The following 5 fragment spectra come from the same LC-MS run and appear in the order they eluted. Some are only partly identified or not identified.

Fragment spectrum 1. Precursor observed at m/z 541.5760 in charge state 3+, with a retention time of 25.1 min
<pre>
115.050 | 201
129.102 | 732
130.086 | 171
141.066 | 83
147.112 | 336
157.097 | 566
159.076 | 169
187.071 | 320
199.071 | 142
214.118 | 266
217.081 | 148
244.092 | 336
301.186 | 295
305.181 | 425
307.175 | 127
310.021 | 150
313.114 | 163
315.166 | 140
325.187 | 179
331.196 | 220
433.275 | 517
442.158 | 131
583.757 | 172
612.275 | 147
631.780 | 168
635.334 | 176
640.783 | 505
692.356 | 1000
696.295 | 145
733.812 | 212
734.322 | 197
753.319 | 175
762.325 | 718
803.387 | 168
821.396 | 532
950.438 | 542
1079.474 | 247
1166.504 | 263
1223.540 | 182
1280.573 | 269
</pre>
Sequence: unknown
Precursor neutral mass: 1621.706 Da

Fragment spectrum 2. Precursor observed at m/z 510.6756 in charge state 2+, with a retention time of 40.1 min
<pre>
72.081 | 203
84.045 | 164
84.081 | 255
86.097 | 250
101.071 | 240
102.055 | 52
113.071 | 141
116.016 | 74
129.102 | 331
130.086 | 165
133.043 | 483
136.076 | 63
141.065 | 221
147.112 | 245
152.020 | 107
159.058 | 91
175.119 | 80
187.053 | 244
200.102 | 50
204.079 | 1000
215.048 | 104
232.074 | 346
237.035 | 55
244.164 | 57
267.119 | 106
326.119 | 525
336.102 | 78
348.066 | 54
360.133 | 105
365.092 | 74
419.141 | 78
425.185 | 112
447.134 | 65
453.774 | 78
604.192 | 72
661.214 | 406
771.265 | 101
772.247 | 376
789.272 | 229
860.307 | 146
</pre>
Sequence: no confident match
Precursor neutral mass: 1019.337 Da

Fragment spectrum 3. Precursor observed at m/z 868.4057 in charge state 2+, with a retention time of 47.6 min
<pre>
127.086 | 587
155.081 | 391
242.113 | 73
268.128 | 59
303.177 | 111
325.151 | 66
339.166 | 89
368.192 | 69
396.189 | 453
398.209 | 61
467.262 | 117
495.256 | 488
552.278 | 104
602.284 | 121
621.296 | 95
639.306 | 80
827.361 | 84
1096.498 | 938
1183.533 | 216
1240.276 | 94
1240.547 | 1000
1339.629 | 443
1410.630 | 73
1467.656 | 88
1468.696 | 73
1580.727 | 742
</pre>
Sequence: no confident match
Precursor neutral mass: 1734.797 Da

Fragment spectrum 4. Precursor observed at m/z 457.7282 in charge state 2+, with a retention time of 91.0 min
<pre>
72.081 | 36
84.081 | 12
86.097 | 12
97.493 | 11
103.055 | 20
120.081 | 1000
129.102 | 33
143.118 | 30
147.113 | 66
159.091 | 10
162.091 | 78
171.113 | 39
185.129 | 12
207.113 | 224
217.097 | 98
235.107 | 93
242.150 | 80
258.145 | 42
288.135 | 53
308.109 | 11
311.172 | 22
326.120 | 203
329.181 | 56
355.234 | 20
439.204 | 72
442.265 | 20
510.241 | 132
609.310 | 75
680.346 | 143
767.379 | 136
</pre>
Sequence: none found
Precursor neutral mass: 913.442 Da

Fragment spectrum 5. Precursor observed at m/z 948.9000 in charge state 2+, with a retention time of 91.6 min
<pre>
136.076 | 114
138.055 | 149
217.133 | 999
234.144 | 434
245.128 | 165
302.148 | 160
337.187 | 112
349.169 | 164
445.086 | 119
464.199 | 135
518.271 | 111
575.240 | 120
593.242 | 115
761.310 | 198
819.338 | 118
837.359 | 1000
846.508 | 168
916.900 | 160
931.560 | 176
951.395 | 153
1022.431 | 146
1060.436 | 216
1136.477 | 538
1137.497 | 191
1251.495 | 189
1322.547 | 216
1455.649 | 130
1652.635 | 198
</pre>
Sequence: unassigned
Precursor neutral mass: 1895.785 Da

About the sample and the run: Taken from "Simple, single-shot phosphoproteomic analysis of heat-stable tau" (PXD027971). Species in the dataset: Macaca mulatta and Rattus norvegicus. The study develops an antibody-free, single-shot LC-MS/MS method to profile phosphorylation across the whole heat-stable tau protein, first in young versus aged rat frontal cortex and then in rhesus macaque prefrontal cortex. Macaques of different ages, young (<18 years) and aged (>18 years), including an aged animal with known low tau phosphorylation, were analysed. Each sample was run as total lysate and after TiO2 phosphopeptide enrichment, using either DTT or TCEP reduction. Digestion protease: trypsin. Measurements were performed with Q Exactive as the instrument.